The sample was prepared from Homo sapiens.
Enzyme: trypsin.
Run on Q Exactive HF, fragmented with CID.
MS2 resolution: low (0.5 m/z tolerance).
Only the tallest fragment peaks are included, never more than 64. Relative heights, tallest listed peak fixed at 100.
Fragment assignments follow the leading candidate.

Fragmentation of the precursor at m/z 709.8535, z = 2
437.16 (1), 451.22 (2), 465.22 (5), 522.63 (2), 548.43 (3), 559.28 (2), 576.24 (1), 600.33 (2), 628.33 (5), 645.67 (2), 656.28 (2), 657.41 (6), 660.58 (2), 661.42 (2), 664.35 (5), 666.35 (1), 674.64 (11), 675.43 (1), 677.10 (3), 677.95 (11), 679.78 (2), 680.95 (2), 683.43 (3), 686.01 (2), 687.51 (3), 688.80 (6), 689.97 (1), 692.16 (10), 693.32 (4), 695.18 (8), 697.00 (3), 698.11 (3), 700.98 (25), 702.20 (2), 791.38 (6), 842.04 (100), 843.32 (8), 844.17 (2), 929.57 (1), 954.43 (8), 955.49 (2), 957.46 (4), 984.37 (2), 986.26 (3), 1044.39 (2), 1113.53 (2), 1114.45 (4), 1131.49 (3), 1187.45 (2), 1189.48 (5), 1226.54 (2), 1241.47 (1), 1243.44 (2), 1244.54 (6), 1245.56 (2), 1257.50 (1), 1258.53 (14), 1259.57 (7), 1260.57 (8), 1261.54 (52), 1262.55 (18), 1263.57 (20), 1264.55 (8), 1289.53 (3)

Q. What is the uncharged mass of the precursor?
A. 1417.692 Da, found by subtracting 1.00728 from the m/z and multiplying the difference by 2.

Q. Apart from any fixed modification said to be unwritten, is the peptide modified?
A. Yes. The peptide carries the following: a TMTpro tag on the N-terminus and carbamidomethylation on C1.

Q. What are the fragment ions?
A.
m/z 791.38: y7
m/z 954.43: y8
m/z 465.22: b1
m/z 628.33: b2
m/z 843.32: b4
m/z 957.46: b5
m/z 1044.39: b6
m/z 1131.49: b7
m/z 1244.54: b8
m/z 1113.53: b7-H2O
m/z 1114.45: b7-NH3
m/z 700.98: precursor-H2O++
m/z 844.17: b4 isotope
m/z 955.49: y8 isotope
m/z 1245.56: b8 isotope

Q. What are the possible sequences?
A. (tmtpro)-C(cam)YSQNSSLR, probability 0.99

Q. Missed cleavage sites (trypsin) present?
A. Zero missed sites.

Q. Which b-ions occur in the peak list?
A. b1, b2, b4, b5, b6, b7 and b8.

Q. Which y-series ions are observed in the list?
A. y7 and y8.